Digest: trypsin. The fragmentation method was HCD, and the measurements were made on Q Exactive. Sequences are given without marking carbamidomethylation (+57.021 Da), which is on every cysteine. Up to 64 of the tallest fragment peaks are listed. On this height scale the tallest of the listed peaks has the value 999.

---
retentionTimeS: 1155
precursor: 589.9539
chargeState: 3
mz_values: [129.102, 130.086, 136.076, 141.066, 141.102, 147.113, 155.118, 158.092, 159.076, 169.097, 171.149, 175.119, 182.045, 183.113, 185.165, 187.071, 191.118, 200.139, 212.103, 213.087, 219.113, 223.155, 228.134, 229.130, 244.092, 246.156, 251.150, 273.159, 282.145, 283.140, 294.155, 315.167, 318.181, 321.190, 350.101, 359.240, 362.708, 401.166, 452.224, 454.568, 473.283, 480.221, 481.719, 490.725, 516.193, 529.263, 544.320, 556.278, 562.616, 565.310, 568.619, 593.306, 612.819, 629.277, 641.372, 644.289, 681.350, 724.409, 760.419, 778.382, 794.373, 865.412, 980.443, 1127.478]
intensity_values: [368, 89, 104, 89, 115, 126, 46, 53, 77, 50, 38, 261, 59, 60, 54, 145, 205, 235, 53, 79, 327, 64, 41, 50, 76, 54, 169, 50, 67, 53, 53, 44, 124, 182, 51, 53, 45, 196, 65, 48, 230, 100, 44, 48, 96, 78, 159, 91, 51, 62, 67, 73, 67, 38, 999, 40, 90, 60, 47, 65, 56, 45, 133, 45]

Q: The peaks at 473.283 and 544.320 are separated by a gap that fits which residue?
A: The spacing comes out at 71.037. That corresponds to alanine (A), residue mass 71.037.

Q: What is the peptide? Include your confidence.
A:
1. ADGVHLGQSDM(+15.99)PANLAR [confident, 99%]

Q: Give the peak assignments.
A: {"internal PA-CO": 141.102, "y1-NH3": 158.092, "a2": 159.076, "internal PA": 169.097, "y1": 175.119, "b2": 187.071, "internal NL-CO": 200.139, "internal HL-CO": 223.155, "internal NL": 228.134, "y2-NH3": 229.130, "b3": 244.092, "y2": 246.156, "internal HL": 251.150, "internal PAN": 283.140, "internal GVH": 294.155, "y6++": 321.190, "internal SDM(+15.99)": 350.101, "y3": 359.240, "y8++": 452.224, "y4": 473.283, "b5": 480.221, "b10-H2O++": 481.719, "b10++": 490.725, "y5": 544.320, "a6": 565.310, "prec-CH4SO+++": 568.619, "b6": 593.306, "y6": 641.372, "y7-CH4SO": 724.409, "b8": 778.382, "b9": 865.412, "b10": 980.443, "b11": 1127.478}

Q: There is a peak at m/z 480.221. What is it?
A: Ion b5 is the peak at m/z 480.221: the first 5 residues (ADGVH), charge 1+.

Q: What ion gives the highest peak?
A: It is y6 at m/z 641.372: the last 6 residues (PANLAR), charge 1+.

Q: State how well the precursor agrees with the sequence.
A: Theory gives m/z 589.9529; the error is then +1.6 ppm.